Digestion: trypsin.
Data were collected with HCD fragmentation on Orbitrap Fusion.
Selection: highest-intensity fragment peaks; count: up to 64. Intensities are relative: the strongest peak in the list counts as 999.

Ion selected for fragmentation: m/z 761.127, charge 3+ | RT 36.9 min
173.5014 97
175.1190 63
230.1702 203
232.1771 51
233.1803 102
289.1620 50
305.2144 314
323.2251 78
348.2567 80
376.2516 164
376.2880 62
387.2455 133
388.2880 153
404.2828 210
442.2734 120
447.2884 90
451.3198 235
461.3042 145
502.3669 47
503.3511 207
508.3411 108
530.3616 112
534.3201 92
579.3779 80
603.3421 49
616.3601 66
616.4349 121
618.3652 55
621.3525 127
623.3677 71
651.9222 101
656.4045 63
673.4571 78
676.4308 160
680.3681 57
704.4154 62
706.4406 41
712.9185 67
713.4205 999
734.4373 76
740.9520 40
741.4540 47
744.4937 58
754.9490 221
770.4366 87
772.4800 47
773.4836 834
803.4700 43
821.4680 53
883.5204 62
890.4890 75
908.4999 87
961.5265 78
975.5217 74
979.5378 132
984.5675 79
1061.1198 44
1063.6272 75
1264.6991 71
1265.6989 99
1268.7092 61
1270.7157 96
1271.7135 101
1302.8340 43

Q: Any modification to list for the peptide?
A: Yes. Modification list: a TMTpro tag on the N-terminus, a TMTpro tag on K10 and a TMTpro tag on K15.

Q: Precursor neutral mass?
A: By the relation M = (m/z − 1.00728) × 3, M is 2280.359 Da.

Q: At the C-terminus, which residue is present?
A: The residue is lysine (K).

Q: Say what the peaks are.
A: 773.48: y5, 305.21: cleaved tag, 451.32: y1, 754.95: b10 2+, 376.25: b1, 676.43: y4, 387.25: y5 2+, 979.54: b8, 621.35: b4, 508.34: y2, 651.92: y7 2+, 534.32: b3, 447.29: b2, 908.50: b7, 348.26: a1, 579.38: y3, 961.53: b8-H2O, 734.44: b5, 890.49: b7-H2O, 821.47: b6, 603.34: b4-H2O, 1302.83: y7, 803.47: b11 2+, 706.44: a5

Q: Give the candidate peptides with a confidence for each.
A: [TMTpro]-AASSISSAPK[TMTpro]PPAGK[TMTpro]
Estimated confidence: 99%
Other possibilities: none in contention

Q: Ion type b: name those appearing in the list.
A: b1, b2, b3, b4, b5, b6, b7, b8, b10 and b11.

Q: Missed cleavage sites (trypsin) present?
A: Missed cleavages: none.